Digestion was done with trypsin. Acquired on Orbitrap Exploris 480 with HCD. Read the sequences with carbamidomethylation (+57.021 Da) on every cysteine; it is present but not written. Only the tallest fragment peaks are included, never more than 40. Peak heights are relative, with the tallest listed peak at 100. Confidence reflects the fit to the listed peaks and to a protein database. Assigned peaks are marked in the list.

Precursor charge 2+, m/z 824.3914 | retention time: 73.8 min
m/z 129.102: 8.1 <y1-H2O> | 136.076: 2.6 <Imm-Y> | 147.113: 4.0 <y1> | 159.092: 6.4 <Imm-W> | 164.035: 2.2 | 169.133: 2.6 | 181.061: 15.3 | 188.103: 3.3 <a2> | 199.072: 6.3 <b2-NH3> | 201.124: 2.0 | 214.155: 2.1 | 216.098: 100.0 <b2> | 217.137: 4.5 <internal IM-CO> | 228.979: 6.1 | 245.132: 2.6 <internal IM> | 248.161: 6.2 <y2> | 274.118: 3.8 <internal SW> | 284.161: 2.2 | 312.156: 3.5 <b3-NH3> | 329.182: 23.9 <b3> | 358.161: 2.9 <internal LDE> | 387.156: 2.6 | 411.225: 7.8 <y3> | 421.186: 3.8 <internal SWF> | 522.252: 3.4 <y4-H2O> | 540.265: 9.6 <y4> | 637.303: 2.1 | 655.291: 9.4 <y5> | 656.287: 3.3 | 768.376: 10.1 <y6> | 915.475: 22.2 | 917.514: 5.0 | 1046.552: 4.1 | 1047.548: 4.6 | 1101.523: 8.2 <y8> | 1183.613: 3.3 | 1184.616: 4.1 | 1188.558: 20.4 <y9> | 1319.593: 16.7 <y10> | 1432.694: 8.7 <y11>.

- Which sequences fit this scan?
  1. SQIMSWFLDEYTK (confidence 99%)

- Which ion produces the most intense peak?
  m/z 216.098 = b2; the first 2 residues (SQ), charge 1+.

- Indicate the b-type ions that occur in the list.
  b2 and b3.

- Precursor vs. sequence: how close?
  Referenced to the computed m/z of 824.3898, the error is +1.9 ppm.